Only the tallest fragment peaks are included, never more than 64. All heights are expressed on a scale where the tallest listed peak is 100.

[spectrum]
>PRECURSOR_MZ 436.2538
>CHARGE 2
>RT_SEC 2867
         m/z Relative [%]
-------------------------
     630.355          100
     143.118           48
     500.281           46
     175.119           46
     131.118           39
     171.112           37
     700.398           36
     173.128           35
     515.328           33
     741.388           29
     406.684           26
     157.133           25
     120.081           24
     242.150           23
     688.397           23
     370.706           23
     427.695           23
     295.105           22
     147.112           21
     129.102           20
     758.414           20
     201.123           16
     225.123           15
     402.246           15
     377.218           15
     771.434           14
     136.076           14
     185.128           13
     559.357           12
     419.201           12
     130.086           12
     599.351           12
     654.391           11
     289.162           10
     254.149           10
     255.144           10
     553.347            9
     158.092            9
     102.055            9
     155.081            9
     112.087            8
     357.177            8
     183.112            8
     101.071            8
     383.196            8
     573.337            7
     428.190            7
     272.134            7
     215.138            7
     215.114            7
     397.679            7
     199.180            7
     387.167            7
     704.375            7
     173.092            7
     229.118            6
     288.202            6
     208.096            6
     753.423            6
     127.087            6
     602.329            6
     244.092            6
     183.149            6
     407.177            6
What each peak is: 175.119 y1; 289.162 y2; 402.246 y3; 515.328 y4; 630.355 y5; 758.414 y6; 242.150 b2; 357.177 b3; 158.092 y1-17; 272.134 y2-17; 741.388 y6-17; 370.706 y6-18^2; 225.123 b2-17; 101.071 imm(Q); 112.087 imm(R-17)
Top candidate: LQDLLNR, probability 0.90; alternatively IQDILNR, probability 0.05
Theoretical neutral mass: 870.4923 Da
Mass error: +0.8 ppm
Matched intensity: 33%
Backbone bonds with an ion: 6 of 6
Protein: DNA mismatch repair proteins mutS family domain-containing protein (MARPO_0023s0121, A0A2R6XCH8)
Residues: 274-280

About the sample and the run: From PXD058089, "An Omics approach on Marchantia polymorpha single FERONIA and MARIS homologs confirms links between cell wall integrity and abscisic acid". Species: Marchantia polymorpha. Recorded for this sample: run type: fraction series; material: thallus with rhizoids; pooled conditions: Tak-1, Tak-2, Mpfer-1, Mpmri-1; extract: strong cation exchange fractionation; fraction: SCX fraction 6. The digest was prepared with trypsin. Spectra were recorded on Q Exactive Plus using HCD fragmentation.